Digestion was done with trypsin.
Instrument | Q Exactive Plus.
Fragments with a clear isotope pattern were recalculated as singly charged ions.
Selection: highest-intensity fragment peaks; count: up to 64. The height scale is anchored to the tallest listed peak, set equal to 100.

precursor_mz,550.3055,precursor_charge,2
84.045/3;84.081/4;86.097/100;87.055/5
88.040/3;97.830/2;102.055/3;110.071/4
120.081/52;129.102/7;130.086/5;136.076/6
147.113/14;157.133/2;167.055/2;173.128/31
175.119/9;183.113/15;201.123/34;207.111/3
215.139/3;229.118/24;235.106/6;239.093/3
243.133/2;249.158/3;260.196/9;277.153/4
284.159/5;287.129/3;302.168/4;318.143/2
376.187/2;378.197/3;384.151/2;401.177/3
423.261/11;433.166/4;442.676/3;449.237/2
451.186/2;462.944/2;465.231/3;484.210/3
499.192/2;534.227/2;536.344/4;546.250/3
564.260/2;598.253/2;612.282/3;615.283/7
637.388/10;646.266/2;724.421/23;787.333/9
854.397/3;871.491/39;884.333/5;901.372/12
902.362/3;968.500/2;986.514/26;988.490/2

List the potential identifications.
LDFSTLYIK
How sure: 0.99
Not ruled out: none

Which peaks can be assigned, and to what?
immonium L/I 86.097, immonium F 120.081, y7 871.491, a2 201.123, y8 986.514, b2 229.118, y6 724.421, y1 147.113, y3 423.261, y5 637.388, y2 260.196, y1-H2O 129.102, immonium Y 136.076, int. FS 235.106, int. STL-H2O 284.159, y1-NH3 130.086, immonium K-NH3 84.081, int. LY 277.153, y4 536.344, int. STL 302.168, int. STLY 465.231, int. LY-CO 249.158, b5-H2O 546.250, int. FS-CO 207.111, int. TL 215.139, immonium D 88.040, b3 376.187, b5 564.260, int. FSTL 449.237, y8-H2O 968.500